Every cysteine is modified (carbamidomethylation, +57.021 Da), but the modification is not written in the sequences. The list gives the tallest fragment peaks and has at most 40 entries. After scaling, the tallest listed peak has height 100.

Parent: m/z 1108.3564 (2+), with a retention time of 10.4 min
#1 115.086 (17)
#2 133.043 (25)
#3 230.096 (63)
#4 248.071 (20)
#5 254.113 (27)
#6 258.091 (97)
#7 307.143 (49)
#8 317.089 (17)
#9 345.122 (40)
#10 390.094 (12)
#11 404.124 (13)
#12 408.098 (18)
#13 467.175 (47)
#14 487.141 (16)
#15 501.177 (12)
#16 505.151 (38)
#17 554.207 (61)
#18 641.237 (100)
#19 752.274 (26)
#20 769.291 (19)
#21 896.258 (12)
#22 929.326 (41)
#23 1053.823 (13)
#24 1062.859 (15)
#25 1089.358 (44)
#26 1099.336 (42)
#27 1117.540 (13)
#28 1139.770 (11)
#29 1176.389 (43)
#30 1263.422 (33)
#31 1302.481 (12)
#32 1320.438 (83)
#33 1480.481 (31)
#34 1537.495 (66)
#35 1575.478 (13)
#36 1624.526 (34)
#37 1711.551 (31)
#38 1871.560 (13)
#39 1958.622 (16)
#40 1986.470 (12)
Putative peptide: PCSCSSGCGSSCCQSSCCK, probability 99%
Molecular formula: C76H126N28O35S7
Monoisotopic mass: 2214.6985 Da
Cleavages seen: 16 of 18
Order not fixed by the main ion series: P1-C2, C18-K19
Peak identities:
#1 115.086 (17) (unknown)
#2 133.043 (25) (imm. C(cam))
#3 230.096 (63) (a2)
#4 248.071 (20) (int(CS))
#5 254.113 (27) (unknown)
#6 258.091 (97) (b2)
#7 307.143 (49) (y2)
#8 317.089 (17) (unknown)
#9 345.122 (40) (b3)
#10 390.094 (12) (unknown)
#11 404.124 (13) (unknown)
#12 408.098 (18) (int(CSC))
#13 467.175 (47) (y3)
#14 487.141 (16) (b4-H2O)
#15 501.177 (12) (unknown)
#16 505.151 (38) (b4)
#17 554.207 (61) (y4)
#18 641.237 (100) (y5)
#19 752.274 (26) (y6-NH3)
#20 769.291 (19) (y6)
#21 896.258 (12) (b8)
#22 929.326 (41) (y7)
#23 1053.823 (13) (unknown)
#24 1062.859 (15) (unknown)
#25 1089.358 (44) (y8)
#26 1099.336 (42) (parent-H2O 2+)
#27 1117.540 (13) (unknown)
#28 1139.770 (11) (unknown)
#29 1176.389 (43) (y9)
#30 1263.422 (33) (y10)
#31 1302.481 (12) (unknown)
#32 1320.438 (83) (y11)
#33 1480.481 (31) (y12)
#34 1537.495 (66) (y13)
#35 1575.478 (13) (b14)
#36 1624.526 (34) (y14)
#37 1711.551 (31) (y15)
#38 1871.560 (13) (unknown)
#39 1958.622 (16) (y17)
#40 1986.470 (12) (unknown)

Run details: Fragment ions were generated by HCD. Material: synthetic peptides.